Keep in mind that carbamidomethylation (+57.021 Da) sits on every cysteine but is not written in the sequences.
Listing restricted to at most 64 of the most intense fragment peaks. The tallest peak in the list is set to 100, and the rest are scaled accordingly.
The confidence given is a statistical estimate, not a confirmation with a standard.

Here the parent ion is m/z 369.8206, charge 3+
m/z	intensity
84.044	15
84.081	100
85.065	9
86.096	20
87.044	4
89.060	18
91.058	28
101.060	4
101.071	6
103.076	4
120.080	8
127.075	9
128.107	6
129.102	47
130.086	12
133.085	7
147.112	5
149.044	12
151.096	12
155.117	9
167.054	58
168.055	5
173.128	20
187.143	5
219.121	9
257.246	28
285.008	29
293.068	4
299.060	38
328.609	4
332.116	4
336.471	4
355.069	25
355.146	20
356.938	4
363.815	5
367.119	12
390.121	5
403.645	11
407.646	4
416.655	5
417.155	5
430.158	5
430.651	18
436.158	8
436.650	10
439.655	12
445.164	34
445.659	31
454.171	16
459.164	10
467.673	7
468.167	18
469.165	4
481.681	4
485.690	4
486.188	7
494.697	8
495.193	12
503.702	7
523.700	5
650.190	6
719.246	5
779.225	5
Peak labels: no assignments
Candidate peptides: no reliable match

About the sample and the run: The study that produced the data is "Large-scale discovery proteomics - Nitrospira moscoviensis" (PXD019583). organism=Nitrospira moscoviensis. Conditions of this sample: run type: fraction series; strain: M-1; genome: NZ_CP011801.1; material: cells; medium: NOB mineral salts medium with nitrite; setting: membrane bioreactor, steady state; extract: soluble protein fraction, high pH reversed-phase fractionated; fraction: high pH fraction 5. Protease used: trypsin. The experiment used Q Exactive as its mass spectrometer.